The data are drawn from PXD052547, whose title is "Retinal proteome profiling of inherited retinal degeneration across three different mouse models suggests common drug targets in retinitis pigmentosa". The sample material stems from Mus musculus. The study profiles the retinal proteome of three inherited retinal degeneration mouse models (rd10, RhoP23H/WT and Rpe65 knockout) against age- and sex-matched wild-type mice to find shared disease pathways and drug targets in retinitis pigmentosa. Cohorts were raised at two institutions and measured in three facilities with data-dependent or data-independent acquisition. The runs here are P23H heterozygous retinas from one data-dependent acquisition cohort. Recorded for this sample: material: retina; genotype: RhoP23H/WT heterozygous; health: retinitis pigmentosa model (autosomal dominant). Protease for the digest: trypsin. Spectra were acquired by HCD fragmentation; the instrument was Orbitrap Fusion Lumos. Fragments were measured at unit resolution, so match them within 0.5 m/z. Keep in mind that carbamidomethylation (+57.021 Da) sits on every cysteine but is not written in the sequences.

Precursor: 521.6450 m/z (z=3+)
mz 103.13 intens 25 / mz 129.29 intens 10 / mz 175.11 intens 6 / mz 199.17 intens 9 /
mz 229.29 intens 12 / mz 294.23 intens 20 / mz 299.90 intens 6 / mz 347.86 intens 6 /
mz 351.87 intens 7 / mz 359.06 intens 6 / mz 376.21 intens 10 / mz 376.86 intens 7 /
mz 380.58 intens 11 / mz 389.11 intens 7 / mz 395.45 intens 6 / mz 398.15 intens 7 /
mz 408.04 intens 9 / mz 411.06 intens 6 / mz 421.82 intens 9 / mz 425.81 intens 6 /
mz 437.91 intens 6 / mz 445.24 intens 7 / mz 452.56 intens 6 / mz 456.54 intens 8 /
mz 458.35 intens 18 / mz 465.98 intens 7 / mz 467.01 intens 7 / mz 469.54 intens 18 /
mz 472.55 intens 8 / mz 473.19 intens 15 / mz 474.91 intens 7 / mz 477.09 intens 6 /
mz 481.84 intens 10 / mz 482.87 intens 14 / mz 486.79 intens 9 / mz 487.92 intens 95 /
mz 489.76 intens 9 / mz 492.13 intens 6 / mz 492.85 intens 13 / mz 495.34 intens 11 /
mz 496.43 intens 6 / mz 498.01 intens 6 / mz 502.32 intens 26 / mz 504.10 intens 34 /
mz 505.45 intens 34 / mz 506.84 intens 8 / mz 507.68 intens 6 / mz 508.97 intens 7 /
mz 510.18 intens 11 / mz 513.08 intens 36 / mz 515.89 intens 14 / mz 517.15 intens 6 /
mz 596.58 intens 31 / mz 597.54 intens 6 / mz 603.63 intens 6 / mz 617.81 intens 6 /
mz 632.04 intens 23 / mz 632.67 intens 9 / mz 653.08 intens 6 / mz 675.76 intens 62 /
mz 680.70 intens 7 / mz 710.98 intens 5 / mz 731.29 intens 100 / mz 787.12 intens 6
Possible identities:
- EKLLYGLASVKDVK (prob. 30%)
Marked peaks: precursor-H2O+++ at 515.89, y11++ at 596.58